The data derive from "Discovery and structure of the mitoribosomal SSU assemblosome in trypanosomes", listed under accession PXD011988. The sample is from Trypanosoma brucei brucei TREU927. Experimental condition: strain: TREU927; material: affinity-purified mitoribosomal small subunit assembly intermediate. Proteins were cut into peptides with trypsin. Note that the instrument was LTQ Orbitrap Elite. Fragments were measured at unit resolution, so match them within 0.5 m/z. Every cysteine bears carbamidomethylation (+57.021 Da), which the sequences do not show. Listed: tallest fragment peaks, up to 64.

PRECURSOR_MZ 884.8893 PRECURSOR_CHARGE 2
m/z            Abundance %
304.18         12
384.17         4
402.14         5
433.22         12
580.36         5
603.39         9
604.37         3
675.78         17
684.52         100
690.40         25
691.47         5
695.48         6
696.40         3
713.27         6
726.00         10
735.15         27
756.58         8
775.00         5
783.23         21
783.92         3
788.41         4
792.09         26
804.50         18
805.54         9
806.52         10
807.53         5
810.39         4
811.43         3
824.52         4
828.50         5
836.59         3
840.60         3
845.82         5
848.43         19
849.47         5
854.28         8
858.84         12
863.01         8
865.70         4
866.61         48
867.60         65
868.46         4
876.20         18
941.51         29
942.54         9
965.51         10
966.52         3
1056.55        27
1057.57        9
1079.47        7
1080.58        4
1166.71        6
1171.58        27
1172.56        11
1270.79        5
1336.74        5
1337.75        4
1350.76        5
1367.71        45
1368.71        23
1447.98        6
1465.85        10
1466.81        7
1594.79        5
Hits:
- GENTPVDDHNSGIEER	0.99
Modified residues: none
Monoisotopic mass: 1767.7660 Da
Bond coverage: 12 of 15
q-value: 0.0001
Taxon: Trypanosoma brucei
Measured neutral mass: 1767.764 Da
Residues whose order the peaks leave open: G1-E2, P5-V6, G12-I13
Interpreted peaks: y2 = 304.18 | b4-H2O = 384.17 | b4 = 402.14 | y3 = 433.22 | b6-H2O = 580.36 | y5 = 603.39 | y5+i = 604.37 | y12^2 = 684.52 | y6 = 690.40 | y6+i = 691.47 | b7-H2O = 695.48 | b7 = 713.27 | y13-H2O^2 = 726.00 | y13^2 = 735.15 | y14^2 = 792.09 | y7 = 804.50 | y7+i = 805.54 | b8-H2O = 810.39 | b8 = 828.50 | precursor-H2O^2 = 876.20 | y8 = 941.51 | y8+i = 942.54 | b9 = 965.51 | b9+i = 966.52 | y9 = 1056.55 | y9+i = 1057.57 | b10 = 1079.47 | b10+i = 1080.58 | b11 = 1166.71 | y10 = 1171.58 | y10+i = 1172.56 | b13 = 1336.74 | b13+i = 1337.75 | y12-NH3 = 1350.76 | y12 = 1367.71 | y12+i = 1368.71 | b15 = 1594.79